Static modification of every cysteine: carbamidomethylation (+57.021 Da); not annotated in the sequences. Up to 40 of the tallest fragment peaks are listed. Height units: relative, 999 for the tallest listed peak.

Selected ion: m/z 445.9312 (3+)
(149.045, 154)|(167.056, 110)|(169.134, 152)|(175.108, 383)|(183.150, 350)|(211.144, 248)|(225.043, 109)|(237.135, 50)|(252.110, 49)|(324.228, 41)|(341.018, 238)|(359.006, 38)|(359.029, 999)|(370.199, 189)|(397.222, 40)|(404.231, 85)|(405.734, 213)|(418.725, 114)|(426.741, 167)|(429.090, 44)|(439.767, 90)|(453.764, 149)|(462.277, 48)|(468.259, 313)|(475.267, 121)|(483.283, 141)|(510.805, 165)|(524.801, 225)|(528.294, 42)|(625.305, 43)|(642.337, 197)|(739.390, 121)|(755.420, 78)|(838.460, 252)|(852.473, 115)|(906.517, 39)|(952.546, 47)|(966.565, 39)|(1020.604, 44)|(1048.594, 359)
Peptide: YKVHNPVPLIVG [secure]
Modified residues: none
Explained intensity: 35%
Cleavages seen: 7 of 11
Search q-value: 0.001
Taxon: Mus musculus
Neutral mass: 1334.772 Da
Order not shown by the fragments: Y1-H4, V11-G12
Ion assignments: 175.108: y(2) | 324.228: int. PLI | 370.199: b(6)(2+) | 468.259: b(8)(2+) | 524.801: b(9)(2+) | 528.294: b(4) | 625.305: b(5)-NH3 | 642.337: b(5) | 739.390: b(6) | 838.460: b(7) | 1020.604: a(9) | 1048.594: b(9)

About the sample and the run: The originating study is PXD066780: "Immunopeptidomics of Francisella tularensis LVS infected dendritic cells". A protease was not used on the sample before the peptides were measured. Spectrometer: Q Exactive.